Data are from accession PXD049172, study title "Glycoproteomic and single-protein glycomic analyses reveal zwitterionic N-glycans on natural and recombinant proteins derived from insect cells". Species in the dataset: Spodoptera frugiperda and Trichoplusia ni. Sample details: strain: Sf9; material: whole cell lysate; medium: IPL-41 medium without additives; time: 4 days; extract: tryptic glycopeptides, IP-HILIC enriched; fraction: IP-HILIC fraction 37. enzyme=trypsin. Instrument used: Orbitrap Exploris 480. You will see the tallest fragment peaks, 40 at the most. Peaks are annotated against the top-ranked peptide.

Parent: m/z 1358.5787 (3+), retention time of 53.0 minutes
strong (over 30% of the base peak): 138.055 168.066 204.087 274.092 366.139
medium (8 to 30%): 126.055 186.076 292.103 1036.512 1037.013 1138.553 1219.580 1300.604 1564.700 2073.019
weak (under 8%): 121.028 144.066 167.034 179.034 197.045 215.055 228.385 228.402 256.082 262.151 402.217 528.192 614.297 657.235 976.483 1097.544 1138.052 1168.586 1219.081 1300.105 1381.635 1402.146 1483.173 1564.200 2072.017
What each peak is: ox HexNAc fragment 138.055 | ox HexNAc fragment 144.066 | ox HexNAc-2H2O 168.066 | ox HexNAc-H2O 186.076 | ox HexNAc 204.087 | y2 262.151 | ox NeuAc-H2O 274.092 | ox NeuAc 292.103 | ox HexHexNAc 366.139 | b3 402.217 | ox Hex2HexNAc 528.192 | b5 614.297 | ox HexHexNAcNeuAc 657.235 | Y1++ 1036.512 | Y1++ iso1 1037.013 | b9 1097.544 | Y2++ 1138.052 | Y2++ iso1 1138.553 | b10 1168.586 | Y3++ 1219.081 | Y3++ iso1 1219.580 | Y4++ 1300.105 | Y4++ iso1 1300.604 | Y1 2072.017 | Y1 iso1 2073.019
Likeliest peptide: KLC(cam)PDC(cam)PLLAPLN(HexNAc4Hex5NeuAc2)DSR [90%]
Chemical formula: C163H269N29O86S2 | Calculated mass: 4072.7009 Da | Intensity explained: 83% | Backbone bonds with an ion: 5 of 15 | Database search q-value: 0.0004 | Protein's organism: Bos taurus | Order not shown by the fragments: K1-C3, P4-D5, C6-L9, P11-D14, S15-R16